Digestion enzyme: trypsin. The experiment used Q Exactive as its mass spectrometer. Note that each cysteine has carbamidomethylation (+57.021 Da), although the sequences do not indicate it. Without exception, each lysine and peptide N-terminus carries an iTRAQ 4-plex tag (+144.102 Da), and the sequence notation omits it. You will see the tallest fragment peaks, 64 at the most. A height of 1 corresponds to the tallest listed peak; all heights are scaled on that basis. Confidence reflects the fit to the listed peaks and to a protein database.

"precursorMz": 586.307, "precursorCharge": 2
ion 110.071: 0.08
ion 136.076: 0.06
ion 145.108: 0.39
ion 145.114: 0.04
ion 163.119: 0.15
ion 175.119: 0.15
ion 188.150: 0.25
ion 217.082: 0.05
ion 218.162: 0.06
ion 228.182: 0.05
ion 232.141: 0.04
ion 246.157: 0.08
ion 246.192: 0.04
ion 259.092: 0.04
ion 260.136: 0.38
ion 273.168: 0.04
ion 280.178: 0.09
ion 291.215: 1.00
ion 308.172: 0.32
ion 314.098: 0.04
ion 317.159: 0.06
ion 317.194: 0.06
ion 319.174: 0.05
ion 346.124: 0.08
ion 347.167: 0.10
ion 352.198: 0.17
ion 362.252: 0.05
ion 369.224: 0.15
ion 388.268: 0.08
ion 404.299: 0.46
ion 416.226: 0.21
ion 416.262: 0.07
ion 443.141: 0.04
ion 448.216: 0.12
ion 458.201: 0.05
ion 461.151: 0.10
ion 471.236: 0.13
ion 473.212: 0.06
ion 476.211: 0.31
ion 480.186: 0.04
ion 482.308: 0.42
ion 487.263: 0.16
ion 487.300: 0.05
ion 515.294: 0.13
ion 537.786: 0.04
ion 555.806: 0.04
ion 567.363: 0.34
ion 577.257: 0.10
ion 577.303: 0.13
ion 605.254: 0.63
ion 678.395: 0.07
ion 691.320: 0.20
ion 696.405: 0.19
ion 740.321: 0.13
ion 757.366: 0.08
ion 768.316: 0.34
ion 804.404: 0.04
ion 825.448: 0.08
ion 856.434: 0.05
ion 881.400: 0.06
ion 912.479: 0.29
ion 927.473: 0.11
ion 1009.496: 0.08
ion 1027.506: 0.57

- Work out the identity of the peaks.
  291.22 is y1 | 605.25 is b4 | 404.30 is y2 | 145.11 is intact tag | 260.14 is b1 | 768.32 is b5 | 567.36 is y3 | 476.21 is b3 | 912.48 is y6 | 696.41 is y4 | 577.30 is precursor-H2O 2+ | 740.32 is a5 | 448.22 is a3 | 347.17 is b2 | 577.26 is a4 | 346.12 is internal-SEE | 825.45 is y5 | 678.40 is y4-H2O | 136.08 is immonium Y | 881.40 is b6 | 458.20 is b3-H2O | 217.08 is internal-SE | 319.17 is a2 | 259.09 is internal-EE | 232.14 is a1

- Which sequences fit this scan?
  DSEEYIK - 0.99